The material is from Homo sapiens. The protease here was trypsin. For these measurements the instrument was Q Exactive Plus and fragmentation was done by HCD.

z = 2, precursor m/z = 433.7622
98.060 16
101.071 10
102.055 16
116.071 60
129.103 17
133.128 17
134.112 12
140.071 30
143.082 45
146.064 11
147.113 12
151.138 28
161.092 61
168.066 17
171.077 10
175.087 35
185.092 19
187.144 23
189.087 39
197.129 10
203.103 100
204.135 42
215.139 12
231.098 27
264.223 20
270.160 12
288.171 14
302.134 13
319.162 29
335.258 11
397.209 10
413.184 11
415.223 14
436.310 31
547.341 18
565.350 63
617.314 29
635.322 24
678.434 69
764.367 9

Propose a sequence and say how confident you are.
STIETALK(+4)
Chance of being right: 99%
Other candidates: none found

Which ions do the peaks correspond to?
102.06 -> immonium E, 133.13 -> y1-18, 134.11 -> y1-17, 151.14 -> y1, 161.09 -> a2, 171.08 -> b2-18, 189.09 -> b2, 264.22 -> y2, 302.13 -> internal-ETA, 335.26 -> y3, 415.22 -> internal-IETA, 436.31 -> y4, 547.34 -> y5-18, 565.35 -> y5, 678.43 -> y6

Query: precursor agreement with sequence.
Against the calculated m/z of 433.7602, the error is +4.6 ppm.

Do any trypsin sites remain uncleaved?
None present.